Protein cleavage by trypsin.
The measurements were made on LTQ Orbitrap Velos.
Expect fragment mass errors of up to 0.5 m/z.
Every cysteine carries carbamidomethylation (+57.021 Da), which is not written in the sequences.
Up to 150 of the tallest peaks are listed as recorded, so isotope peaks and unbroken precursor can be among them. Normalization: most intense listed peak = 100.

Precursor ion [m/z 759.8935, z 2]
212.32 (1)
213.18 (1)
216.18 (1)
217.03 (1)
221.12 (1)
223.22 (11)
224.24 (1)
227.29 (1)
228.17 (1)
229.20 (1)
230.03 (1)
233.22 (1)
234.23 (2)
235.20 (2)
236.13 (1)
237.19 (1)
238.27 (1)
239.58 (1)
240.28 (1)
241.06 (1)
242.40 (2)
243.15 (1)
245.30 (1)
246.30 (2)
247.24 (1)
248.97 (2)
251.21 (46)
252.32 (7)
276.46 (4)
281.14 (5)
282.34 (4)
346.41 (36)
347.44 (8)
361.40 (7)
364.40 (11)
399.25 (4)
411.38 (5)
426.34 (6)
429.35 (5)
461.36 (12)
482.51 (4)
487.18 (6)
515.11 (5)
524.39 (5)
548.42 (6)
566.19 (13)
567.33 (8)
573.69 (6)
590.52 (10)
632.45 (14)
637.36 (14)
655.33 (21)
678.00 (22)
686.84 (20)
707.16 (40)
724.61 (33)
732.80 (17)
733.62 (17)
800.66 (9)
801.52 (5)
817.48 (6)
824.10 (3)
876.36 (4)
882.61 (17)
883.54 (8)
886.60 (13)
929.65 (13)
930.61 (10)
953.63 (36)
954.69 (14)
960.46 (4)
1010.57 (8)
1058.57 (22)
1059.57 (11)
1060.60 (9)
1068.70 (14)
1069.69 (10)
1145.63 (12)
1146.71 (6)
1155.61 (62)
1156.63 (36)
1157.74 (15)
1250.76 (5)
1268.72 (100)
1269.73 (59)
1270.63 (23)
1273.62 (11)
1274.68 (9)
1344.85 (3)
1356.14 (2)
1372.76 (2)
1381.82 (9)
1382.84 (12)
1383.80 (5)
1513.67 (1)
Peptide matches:
1) HLISDAYEESKVK [confident, 99%]
Molecular formula: C67H107N17O23
Monoisotopic mass: 1517.7726 Da
Matched intensity: 62%
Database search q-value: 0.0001
Residues whose order the peaks leave open: none
Fragment matches: 246.30: y2 | 461.36: y4 | 590.52: y5 | 882.61: y7 | 953.63: y8 | 1068.70: y9 | 1155.61: y10 | 1268.72: y11 | 1381.82: y12 | 251.21: b2 | 364.40: b3 | 566.19: b5 | 637.36: b6 | 800.66: b7 | 929.65: b8 | 1058.57: b9 | 1145.63: b10 | 1273.62: b11 | 1372.76: b12 | 1250.76: y11-H2O | 346.41: b3-H2O | 548.42: b5-H2O | 223.22: a2 | 1344.85: a12 | 801.52: b7 iso1 | 883.54: y7 iso1 | 930.61: b8 iso1 | 954.69: y8 iso1 | 1059.57: b9 iso1 | 1069.69: y9 iso1 | 1146.71: b10 iso1 | 1156.63: y10 iso1 | 1269.73: y11 iso1 | 1274.68: b11 iso1